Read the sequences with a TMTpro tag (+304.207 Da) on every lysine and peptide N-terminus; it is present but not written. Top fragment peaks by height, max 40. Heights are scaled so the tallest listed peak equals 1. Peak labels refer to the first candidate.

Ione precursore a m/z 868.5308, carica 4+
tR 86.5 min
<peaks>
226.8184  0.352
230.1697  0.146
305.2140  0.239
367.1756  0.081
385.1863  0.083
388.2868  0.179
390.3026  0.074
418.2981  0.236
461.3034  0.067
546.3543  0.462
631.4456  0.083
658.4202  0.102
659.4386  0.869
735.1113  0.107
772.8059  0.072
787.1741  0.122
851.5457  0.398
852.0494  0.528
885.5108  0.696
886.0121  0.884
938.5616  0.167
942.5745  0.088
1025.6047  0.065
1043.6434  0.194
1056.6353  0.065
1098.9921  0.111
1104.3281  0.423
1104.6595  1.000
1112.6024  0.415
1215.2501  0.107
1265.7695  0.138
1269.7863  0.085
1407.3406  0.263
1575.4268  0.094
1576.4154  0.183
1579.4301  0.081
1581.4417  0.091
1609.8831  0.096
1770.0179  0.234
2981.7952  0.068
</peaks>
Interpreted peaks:
1112.6024  y10
1770.0179  y14
885.5108  y14^2+
418.2981  b1
546.3543  b2
659.4386  b3
942.5745  b5
1269.7863  b8
851.5457  b9^2+
787.1741  b13^3+
1025.6047  b6-H2O
390.3026  a1
631.4456  a3
367.1756  int. PWT-H2O
385.1863  int. PWT
658.4202  int. KPAG
305.2140  tag ion
852.0494  b9^2+ 13C
886.0121  y14^2+ 13C
Hits:
1) LQLPWTILKPAGKPSNPTSQLIR: 90%
Molecular formula: C142[13C]21H271N35[15N]6O40
Mass error: -0.5 ppm
Bonds covered: 7 of 22
Measured neutral mass: 3470.094 Da
Order not fixed by the main ion series: P4-W5, T6-L8, P10-K13, P14-R23

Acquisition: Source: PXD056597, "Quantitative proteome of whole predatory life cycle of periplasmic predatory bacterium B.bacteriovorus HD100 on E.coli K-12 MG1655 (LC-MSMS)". The biological source of the sample is Bdellovibrio bacteriovorus HD100. Conditions of this sample: strain: HD100 and K-12 MG1655; material: cell pellet; genotype: wild type; medium: Ca/HEPES buffer. Enzymatic digestion was performed using trypsin. The mass spectrometer was Orbitrap Fusion Lumos.